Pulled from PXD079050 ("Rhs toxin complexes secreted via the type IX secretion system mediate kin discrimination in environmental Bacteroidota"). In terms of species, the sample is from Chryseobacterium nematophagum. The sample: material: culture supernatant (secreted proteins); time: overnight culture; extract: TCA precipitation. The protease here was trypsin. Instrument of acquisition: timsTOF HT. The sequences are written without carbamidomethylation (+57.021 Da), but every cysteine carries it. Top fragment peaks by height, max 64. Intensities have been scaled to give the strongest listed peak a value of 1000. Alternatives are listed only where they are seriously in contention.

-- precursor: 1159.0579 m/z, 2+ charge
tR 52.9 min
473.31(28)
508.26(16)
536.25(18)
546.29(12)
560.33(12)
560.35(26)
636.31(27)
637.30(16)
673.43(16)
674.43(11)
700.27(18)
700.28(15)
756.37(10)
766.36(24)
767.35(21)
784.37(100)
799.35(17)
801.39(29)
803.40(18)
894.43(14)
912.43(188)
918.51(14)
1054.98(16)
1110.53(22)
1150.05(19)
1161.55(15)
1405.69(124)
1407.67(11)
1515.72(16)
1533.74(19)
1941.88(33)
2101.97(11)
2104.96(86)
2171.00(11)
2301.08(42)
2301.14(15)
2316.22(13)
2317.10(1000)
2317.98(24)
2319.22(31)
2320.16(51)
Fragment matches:
473.31 y5
536.25 b4
560.35 y6
637.30 b5
673.43 y7
766.36 b6-18
784.37 b6
894.43 b7-18
912.43 b7
918.51 y9
1110.53 b9
1150.05 parent-18^2
1405.69 y13
1515.72 y14-18
1533.74 y14
1941.88 y17
2104.96 y18
2171.00 b19
2317.10 parent
First choice: VIYCTFQPTCENMLSAIAAK
Confidence: 0.99
Theoretical neutral mass: 2316.0952 Da
Mass error: +2.6 ppm
Explained intensity: 80%
Bond coverage: 12 of 19
Organism: Chryseobacterium nematophagum
Residues whose order the peaks leave open: V1-I2, P8-T9, C10-E11, N12-M13, A16-A19